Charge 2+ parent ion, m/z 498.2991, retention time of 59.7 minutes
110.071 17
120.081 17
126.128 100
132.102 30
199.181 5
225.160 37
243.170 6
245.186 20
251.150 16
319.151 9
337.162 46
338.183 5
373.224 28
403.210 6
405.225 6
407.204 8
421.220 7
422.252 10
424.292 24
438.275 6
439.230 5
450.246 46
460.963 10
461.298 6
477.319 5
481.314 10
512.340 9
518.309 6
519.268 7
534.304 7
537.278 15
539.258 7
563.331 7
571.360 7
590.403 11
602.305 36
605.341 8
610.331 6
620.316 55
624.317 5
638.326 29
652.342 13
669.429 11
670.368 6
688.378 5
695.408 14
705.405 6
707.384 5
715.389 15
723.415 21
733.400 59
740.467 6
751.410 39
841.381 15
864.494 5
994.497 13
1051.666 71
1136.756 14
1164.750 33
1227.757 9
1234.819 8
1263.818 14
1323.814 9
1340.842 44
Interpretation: IHSTAQIIL 0.99
Modified residues: none
Formula: C45H78N12O13
Bond coverage: 6 of 8
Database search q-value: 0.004
Taxon: Homo sapiens
Measured neutral mass: 994.584 Da
Order taken from the database: I1-H2, A5-Q6
Annotated peaks:
immonium H 110.071
y1 132.102
y2 245.186
b2 251.150
b3 338.183
b4-H2O 421.220
b4 439.230
a6 610.331
b6-H2O 620.316
b6 638.326
a7 723.415
b7-H2O 733.400
b7 751.410
b8 864.494

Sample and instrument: Sample species: Homo sapiens. Experimental condition: material: primary breast tumour tissue; clinical group: breast cancer; treatment: none (no chemotherapy before resection); extract: MHC class I-associated peptides. Protease: none. Which instrument? Orbitrap Fusion.